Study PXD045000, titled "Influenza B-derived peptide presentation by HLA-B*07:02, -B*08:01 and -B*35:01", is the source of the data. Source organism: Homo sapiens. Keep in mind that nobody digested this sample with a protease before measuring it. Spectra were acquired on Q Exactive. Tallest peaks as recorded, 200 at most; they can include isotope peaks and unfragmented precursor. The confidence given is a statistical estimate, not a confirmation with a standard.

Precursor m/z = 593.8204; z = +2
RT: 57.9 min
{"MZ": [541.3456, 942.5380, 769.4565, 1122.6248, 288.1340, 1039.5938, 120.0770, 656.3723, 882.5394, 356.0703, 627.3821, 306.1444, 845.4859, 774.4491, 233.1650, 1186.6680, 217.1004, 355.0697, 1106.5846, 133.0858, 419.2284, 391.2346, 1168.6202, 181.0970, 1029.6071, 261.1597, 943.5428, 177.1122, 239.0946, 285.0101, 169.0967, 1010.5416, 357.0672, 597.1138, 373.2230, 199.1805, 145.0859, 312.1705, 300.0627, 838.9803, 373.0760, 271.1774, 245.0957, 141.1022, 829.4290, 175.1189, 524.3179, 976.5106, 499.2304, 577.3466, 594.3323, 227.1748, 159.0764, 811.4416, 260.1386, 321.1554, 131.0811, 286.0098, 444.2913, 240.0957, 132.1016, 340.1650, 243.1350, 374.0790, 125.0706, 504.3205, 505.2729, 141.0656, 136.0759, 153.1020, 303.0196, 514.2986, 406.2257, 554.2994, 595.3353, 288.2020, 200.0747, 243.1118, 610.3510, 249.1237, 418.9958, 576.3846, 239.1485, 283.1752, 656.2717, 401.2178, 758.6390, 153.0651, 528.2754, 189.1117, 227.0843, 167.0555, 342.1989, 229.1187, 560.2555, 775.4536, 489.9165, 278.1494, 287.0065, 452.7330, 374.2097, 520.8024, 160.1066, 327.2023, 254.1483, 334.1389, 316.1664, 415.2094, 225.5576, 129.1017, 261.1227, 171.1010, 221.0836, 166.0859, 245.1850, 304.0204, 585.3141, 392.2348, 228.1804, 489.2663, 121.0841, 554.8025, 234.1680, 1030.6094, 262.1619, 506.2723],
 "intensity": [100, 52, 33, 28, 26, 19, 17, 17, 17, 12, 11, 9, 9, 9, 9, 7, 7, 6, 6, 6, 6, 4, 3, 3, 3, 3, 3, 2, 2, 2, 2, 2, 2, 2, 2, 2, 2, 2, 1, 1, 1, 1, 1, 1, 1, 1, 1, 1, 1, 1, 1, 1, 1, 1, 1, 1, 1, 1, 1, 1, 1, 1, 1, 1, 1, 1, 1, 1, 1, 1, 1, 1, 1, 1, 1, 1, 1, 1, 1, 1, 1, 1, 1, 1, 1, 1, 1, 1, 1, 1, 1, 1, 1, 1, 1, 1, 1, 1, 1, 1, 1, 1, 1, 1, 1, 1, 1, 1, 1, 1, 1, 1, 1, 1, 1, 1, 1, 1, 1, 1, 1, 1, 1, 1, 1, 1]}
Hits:
1. M(+15.99)PPAFPRLEL - 0.99
Formula: C55H87N13O14S
Theoretical neutral mass: 1185.6216 Da
Share of listed intensity explained: 24%
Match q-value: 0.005
Protein match: SLC2A4 regulator (SLC2A4RG, Q9NR83)
Precursor neutral mass: 1185.626 Da
Stretches of unproven order: P6-E9
Fragment ions: 132.1016 y1, 181.0970 b2-CH4SO, 217.1004 a2, 227.0843 b2-H2O, 243.1350 y2-H2O, 245.0957 b2, 278.1494 b3-CH4SO, 316.1664 int. PAF, 528.2754 b9^2+, 560.2555 b5, 610.3510 y5-NH3, 627.3821 y5, 774.4491 y6, 775.4536 y6 13C, 845.4859 y7, 942.5380 y8, 943.5428 y8 13C, 1039.5938 y9